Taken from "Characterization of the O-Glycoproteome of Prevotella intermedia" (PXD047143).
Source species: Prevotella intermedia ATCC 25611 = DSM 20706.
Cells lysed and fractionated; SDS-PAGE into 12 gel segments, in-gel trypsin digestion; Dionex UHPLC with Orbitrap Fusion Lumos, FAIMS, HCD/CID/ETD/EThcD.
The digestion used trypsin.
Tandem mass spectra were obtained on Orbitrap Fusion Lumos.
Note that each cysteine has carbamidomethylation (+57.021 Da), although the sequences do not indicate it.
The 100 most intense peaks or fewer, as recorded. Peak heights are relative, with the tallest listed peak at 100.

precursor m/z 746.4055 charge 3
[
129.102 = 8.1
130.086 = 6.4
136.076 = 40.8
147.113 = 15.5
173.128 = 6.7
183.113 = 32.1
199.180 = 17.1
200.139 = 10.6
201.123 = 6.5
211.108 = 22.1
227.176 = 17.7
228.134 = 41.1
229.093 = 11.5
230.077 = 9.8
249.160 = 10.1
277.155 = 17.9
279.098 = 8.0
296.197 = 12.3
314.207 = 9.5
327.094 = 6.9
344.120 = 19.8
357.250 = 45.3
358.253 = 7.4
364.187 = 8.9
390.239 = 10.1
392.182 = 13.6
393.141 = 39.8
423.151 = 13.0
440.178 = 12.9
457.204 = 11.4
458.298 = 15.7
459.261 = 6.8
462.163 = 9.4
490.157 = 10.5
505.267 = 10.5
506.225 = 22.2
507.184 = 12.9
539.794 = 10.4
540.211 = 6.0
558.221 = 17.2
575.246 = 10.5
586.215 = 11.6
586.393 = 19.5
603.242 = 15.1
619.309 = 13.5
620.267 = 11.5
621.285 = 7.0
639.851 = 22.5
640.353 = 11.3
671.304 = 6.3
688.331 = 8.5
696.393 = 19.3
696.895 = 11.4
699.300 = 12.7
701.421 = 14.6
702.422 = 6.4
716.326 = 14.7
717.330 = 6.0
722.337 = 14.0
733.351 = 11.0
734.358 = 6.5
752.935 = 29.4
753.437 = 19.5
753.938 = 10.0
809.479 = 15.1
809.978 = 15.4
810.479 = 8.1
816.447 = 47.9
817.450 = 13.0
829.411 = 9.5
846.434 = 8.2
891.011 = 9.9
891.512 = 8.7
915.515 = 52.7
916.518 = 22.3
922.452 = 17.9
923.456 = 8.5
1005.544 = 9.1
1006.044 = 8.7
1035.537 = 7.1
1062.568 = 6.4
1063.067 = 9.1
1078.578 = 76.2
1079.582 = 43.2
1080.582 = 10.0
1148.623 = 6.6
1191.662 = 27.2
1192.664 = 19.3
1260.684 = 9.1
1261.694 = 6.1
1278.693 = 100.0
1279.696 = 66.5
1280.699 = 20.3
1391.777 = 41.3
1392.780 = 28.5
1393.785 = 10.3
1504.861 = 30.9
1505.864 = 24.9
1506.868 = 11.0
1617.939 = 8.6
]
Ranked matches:
  LNNDYILISLYVDDKTPLK: 0.99
Mods: none | Molecular formula: C103H165N23O32 | Error: -2.0 ppm | Matched intensity: 89% | Cleavages seen: 16 of 18 | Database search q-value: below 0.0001 | Measured neutral mass: 2236.195 Da | Residues the ladder does not order: N3-D4, P17-L18
Fragment annotation:
- 147.113: y1
- 357.250: y3
- 458.298: y4
- 586.393: y5
- 701.421: y6
- 816.447: y7
- 915.515: y8
- 1078.578: y9
- 539.794: y9^2
- 1191.662: y10
- 1278.693: y11
- 639.851: y11^2
- 1391.777: y12
- 696.393: y12^2
- 1504.861: y13
- 752.935: y13^2
- 1617.939: y14
- 809.479: y14^2
- 891.011: y15^2
- 1005.544: y17^2
- 1062.568: y18^2
- 228.134: b2
- 457.204: b4
- 620.267: b5
- 733.351: b6
- 846.434: b7
- 129.102: y1-H2O
- 130.086: y1-NH3
- 1260.684: y11-H2O
- 211.108: b2-NH3
- 440.178: b4-NH3
- 603.242: b5-NH3
- 716.326: b6-NH3
- 829.411: b7-NH3
- 200.139: a2
- 173.128: internal-IS-CO
- 183.113: internal-IS-H2O
- 199.180: internal-IL-CO
- 201.123: internal-IS
- 227.176: internal-IL
- 229.093: internal-NN
- 230.077: internal-ND
- 249.160: internal-YI-CO
- 277.155: internal-YI
- 279.098: internal-DY
- 296.197: internal-LIS-H2O
- 314.207: internal-LIS
- 344.120: internal-NND
- 364.187: internal-SLY
- 390.239: internal-YIL
- 392.182: internal-DYI
- 393.141: internal-NDY
- 505.267: internal-DYIL
- 506.225: internal-NDYI
- 507.184: internal-NNDY
- 136.076: imm(Y)
- 358.253: y3 M+1
- 640.353: y11^2 M+1
- 696.895: y12^2 M+1
- 702.422: y6 M+1
- 717.330: b6-NH3 M+1
- 734.358: b6 M+1
- 753.437: y13^2 M+1
- 753.938: y13^2 M+2
- 809.978: y14^2 M+1
- 810.479: y14^2 M+2
- 817.450: y7 M+1
- 891.512: y15^2 M+1
- 916.518: y8 M+1
- 1006.044: y17^2 M+1
- 1063.067: y18^2 M+1
- 1079.582: y9 M+1
- 1080.582: y9 M+2
- 1192.664: y10 M+1
- 1261.694: y11-H2O M+1
- 1279.696: y11 M+1
- 1280.699: y11 M+2
- 1392.780: y12 M+1
- 1393.785: y12 M+2
- 1505.864: y13 M+1
- 1506.868: y13 M+2